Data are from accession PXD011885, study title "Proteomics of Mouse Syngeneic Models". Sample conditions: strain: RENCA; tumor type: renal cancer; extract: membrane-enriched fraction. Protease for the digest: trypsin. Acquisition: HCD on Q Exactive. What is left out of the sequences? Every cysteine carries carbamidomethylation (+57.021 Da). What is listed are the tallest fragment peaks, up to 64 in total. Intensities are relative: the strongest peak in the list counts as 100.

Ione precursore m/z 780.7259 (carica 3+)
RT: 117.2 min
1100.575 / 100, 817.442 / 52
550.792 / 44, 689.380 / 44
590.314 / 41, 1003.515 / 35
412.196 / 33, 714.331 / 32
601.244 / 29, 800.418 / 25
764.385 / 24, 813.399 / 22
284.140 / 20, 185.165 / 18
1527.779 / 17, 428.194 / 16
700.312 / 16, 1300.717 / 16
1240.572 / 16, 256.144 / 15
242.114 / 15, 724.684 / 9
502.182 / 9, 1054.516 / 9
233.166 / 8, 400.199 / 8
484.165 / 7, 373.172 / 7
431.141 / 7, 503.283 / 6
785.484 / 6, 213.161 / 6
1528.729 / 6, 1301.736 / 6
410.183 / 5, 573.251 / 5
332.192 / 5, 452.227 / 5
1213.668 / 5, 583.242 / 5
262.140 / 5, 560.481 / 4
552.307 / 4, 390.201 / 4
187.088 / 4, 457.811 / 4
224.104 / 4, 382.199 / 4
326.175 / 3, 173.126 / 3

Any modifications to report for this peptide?
Yes, list deamidation on N3.

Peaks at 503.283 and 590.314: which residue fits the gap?
For a gap of 87.031, the match is serine (S), with residue mass 87.032.

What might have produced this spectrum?
1. IVN[Deamidated]GEEAVPGSWPWQVSLQDK, 90%

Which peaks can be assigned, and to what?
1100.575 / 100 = y9, 817.442 / 52 = y7
550.792 / 44 = y9 2+, 689.380 / 44 = y6
590.314 / 41 = y5, 1003.515 / 35 = y8
412.196 / 33 = int PWQ, 714.331 / 32 = b7
601.244 / 29 = ?, 800.418 / 25 = y7-NH3
764.385 / 24 = y13 2+, 813.399 / 22 = b8
284.140 / 20 = int WP, 185.165 / 18 = a2
1527.779 / 17 = y13, 428.194 / 16 = int PGSW
700.312 / 16 = ?, 1300.717 / 16 = ?
1240.572 / 16 = b12, 256.144 / 15 = int WP-CO
242.114 / 15 = int PGS, 724.684 / 9 = ?
502.182 / 9 = ?, 1054.516 / 9 = b11
233.166 / 8 = ?, 400.199 / 8 = ?
484.165 / 7 = ?, 373.172 / 7 = y3-NH3
431.141 / 7 = int N[Deamidated]GEE, 503.283 / 6 = y4
785.484 / 6 = ?, 213.161 / 6 = b2
1528.729 / 6 = ?, 1301.736 / 6 = ?
410.183 / 5 = ?, 573.251 / 5 = ?
332.192 / 5 = ?, 452.227 / 5 = ?
1213.668 / 5 = ?, 583.242 / 5 = ?
262.140 / 5 = y2, 560.481 / 4 = ?
552.307 / 4 = ?, 390.201 / 4 = y3
187.088 / 4 = y3-NH3 2+, 457.811 / 4 = ?
224.104 / 4 = int PGS-H2O, 382.199 / 4 = ?
326.175 / 3 = ?, 173.126 / 3 = ?

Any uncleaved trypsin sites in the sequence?
No, none.